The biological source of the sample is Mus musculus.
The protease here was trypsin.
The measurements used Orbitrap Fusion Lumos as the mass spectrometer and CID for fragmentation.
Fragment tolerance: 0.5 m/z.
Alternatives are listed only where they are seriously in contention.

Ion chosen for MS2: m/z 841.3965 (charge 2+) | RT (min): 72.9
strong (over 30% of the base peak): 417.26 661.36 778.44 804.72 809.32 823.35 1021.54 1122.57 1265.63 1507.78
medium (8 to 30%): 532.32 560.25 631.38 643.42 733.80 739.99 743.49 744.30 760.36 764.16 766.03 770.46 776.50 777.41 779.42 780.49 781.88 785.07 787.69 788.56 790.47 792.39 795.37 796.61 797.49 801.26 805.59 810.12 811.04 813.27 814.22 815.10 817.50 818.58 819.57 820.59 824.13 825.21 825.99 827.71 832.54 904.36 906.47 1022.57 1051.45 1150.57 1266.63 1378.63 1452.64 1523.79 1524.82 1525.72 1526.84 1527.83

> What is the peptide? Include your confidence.
[+229.1629]-SNEAFQDEDLER (prob. 99%)

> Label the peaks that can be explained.
y3	417.26
y4 or a3	532.32
b3	560.25
b4	631.38
y5	661.36
b5-18	760.36
y6	776.50
b5	778.44
b5 isotope	779.42
precursor-18^2	832.54
y7	904.36
b6	906.47
b7	1021.54
b7 isotope	1022.57
y8	1051.45
y9	1122.57
b8	1150.57
b9	1265.63
b9 isotope	1266.63
b10	1378.63
b11	1507.78

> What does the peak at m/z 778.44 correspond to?
m/z 778.44: b5, the first 5 residues (SNEAF), charge 1+.

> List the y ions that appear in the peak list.
y3, y5, y6, y7, y8 and y9.